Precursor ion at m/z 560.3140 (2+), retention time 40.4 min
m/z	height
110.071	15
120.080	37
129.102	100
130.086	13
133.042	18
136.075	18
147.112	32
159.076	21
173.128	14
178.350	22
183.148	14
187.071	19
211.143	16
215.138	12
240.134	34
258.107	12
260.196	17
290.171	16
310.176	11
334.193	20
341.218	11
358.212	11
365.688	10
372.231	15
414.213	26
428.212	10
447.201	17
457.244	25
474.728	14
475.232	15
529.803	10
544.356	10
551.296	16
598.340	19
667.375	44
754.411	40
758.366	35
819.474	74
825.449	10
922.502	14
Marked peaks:
147.11,y1 +K
260.20,y2 +I
819.47,y6
129.10,y1-H2O
130.09,y1-NH3
136.08,Y immonium
Match: EK[+43.0058]PYWIIK, 30%; else [+43.0058]-EKPYWIIK, 5%
The doubt is over which residue is modified.

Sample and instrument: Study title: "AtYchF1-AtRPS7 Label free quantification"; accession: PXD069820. The sample analysed here came from Arabidopsis thaliana. Total protein from 11-day-old whole seedlings, chloroform-methanol precipitation, urea lysis, DTT/iodoacetamide, overnight tryptic digestion, C18 desalting; label-free LC-MS/MS on an Orbitrap Fusion Lumos. Protease for the digest: trypsin. Fragmentation: HCD; instrument: Orbitrap Fusion Lumos.